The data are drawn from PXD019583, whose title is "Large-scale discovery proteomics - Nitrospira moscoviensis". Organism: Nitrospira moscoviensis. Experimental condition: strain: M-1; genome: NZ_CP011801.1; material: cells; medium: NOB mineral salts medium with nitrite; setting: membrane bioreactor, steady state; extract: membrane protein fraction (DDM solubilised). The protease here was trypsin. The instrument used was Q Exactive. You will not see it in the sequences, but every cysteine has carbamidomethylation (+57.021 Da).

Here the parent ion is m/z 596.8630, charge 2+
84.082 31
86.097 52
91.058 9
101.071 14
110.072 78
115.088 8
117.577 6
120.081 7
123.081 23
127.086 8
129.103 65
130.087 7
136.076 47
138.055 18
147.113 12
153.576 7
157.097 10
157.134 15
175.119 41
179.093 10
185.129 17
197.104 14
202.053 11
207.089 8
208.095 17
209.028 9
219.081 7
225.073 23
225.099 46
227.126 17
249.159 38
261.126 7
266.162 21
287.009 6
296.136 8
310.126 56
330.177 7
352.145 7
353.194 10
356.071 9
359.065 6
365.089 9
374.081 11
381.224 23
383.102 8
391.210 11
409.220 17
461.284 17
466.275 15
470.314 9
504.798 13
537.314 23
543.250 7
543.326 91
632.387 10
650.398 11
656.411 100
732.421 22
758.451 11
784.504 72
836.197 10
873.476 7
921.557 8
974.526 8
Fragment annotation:
- immonium K-NH3, 84.082
- immonium L/I, 86.097
- immonium H, 110.072
- a2, 157.134
- y1, 175.119
- b2, 185.129
- internal SH-CO, 197.104
- internal SH-H2O, 207.089
- internal SH, 225.099
- internal HK, 266.162
- internal ASH, 296.136
- y3-NH3, 330.177
- internal SHK, 353.194
- a4, 381.224
- b4-H2O, 391.210
- b4, 409.220
- y8 2+, 461.284
- internal SHKL, 466.275
- y9 2+, 504.798
- b5, 537.314
- y5, 543.326
- b6-H2O, 632.387
- b6, 650.398
- y6, 656.411
- y7, 784.504
- y8, 921.557
Suggested sequence: LASHKLPVATR
Est. probability: 99%
PTMs: none
Formula: C53H93N17O14
Calculated monoisotopic mass: 1191.7088 Da
Matched intensity: 57%
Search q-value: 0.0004
From protein: Large ribosomal subunit protein uL16 (rplP, A0A0K2G9J2)
Protein positions: 120-130
Observed mass: 1191.711 Da
Residues whose order the peaks leave open: L1-A2, P7-T10